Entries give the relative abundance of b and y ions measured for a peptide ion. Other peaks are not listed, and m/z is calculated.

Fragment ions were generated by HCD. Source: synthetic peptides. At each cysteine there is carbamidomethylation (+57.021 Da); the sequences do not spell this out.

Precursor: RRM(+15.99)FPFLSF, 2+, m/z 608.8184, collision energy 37
166.086 [98] y1;
253.118 [100] y2;
304.160 [3] b4^2+;
313.210 [9] b2;
352.687 [6] b5^2+;
366.202 [6] y3;
426.221 [23] b6^2+;
482.763 [11] b7^2+;
513.271 [18] y4;
526.279 [64] b8^2+;
607.313 [5] b4;
610.324 [15] y5;
757.392 [8] y6;
851.435 [6] b6

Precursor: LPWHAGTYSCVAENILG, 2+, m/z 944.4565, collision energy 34
189.123 [37] y2;
211.144 [31] b2;
587.261 [64] b10^2+;
605.319 [42] b5;
636.795 [45] b11^2+;
672.314 [37] b12^2+;
763.389 [32] b7;
793.856 [37] b14^2+;
850.398 [28] b15^2+;
926.452 [59] b8;
1013.484 [33] b9;
1173.515 [89] b10;
1272.583 [100] b11;
1343.620 [50] b12;
1472.663 [43] b13;
1586.706 [42] b14

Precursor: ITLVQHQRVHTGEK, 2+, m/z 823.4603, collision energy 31
215.139 [30] b2;
328.223 [27] b3;
333.177 [39] y3;
427.292 [16] b4;
434.225 [71] y4;
571.283 [36] y5;
606.852 [25] b10^2+;
610.318 [36] y10^2+;
659.852 [37] y11^2+;
670.352 [12] y6;
685.886 [22] b12^2+;
692.409 [12] b6;
716.394 [47] y12^2+;
750.408 [100] b13^2+;
766.918 [47] y13^2+;
820.468 [17] b7;
826.453 [29] y7;
954.512 [37] y8;
976.569 [21] b8;
1075.637 [34] b9;
1091.570 [66] y9;
1212.696 [60] b10;
1219.629 [52] y10;
1313.744 [12] b11;
1318.698 [17] y11

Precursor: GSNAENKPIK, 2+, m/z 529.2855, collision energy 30
145.061 [19] b2;
147.113 [99] y1;
259.104 [29] b3;
330.141 [15] b4;
357.250 [94] y3;
400.237 [29] y7^2+;
457.259 [70] y8^2+;
485.345 [25] y4;
500.775 [42] y9^2+;
599.388 [54] y5;
728.430 [100] y6;
799.467 [79] y7;
911.458 [23] b9;
913.510 [24] y8

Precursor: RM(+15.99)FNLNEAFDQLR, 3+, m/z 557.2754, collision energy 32
175.119 [8] y1;
283.131 [7] b4^2+;
288.203 [5] y2;
304.144 [5] b2;
339.673 [9] b5^2+;
339.682 [9] y5^2+;
396.695 [3] b6^2+;
416.262 [25] y3;
451.212 [6] b3;
461.216 [15] b7^2+;
496.735 [1] b8^2+;
496.743 [1] y8^2+;
531.289 [43] y4;
565.255 [43] b4;
678.339 [100] b5;
678.357 [100] y5;
749.394 [37] y6;
792.382 [15] b6;
878.437 [17] y7;
921.425 [9] b7;
992.462 [12] b8;
992.480 [12] y8

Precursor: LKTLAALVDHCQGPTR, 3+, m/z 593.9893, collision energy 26
175.119 [2] y1;
242.186 [17] b2;
343.234 [4] b3;
428.198 [4] y7^2+;
430.241 [2] y4;
456.318 [1] b4;
485.712 [1] y8^2+;
527.355 [1] b5;
535.246 [2] y9^2+;
558.299 [3] y5;
591.788 [4] y10^2+;
598.392 [1] b6;
627.306 [9] y11^2+;
662.825 [20] y12^2+;
704.374 [1] b13^2+;
718.330 [4] y6;
719.367 [20] y13^2+;
769.891 [100] y14^2+;
833.938 [4] y15^2+;
855.389 [2] y7;
970.416 [4] y8;
1069.484 [3] y9

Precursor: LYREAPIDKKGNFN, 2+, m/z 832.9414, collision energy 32
133.061 [4] y1;
277.155 [3] b2;
280.129 [13] y2;
433.256 [11] b3;
451.194 [4] y4;
562.298 [13] b4;
579.289 [28] y5;
607.848 [30] b10^2+;
633.336 [36] b5;
636.359 [25] b11^2+;
693.380 [33] b12^2+;
707.383 [29] y6;
730.388 [6] b6;
766.915 [56] b13^2+;
776.399 [12] y13^2+;
822.410 [7] y7;
843.472 [29] b7;
958.499 [100] b8;
1032.547 [12] y9;
1086.594 [39] b9;
1214.689 [18] b10;
1271.711 [3] b11

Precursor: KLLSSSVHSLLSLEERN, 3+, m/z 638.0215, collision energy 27
133.061 [50] y1;
242.186 [19] b2;
289.162 [11] y2;
355.270 [9] b3;
418.204 [22] y3;
426.751 [46] b8^2+;
470.267 [68] b9^2+;
487.269 [4] y8^2+;
526.809 [53] b10^2+;
547.247 [28] y4;
583.351 [55] b11^2+;
599.315 [23] y10^2+;
626.867 [22] b12^2+;
660.331 [29] y5;
715.435 [19] b7;
735.881 [9] y13^2+;
747.363 [87] y6;
747.930 [11] b14^2+;
779.397 [36] y14^2+;
812.451 [7] b15^2+;
835.939 [100] y15^2+;
860.447 [63] y7;
892.481 [76] y16^2+;
973.531 [24] y8;
1060.563 [31] y9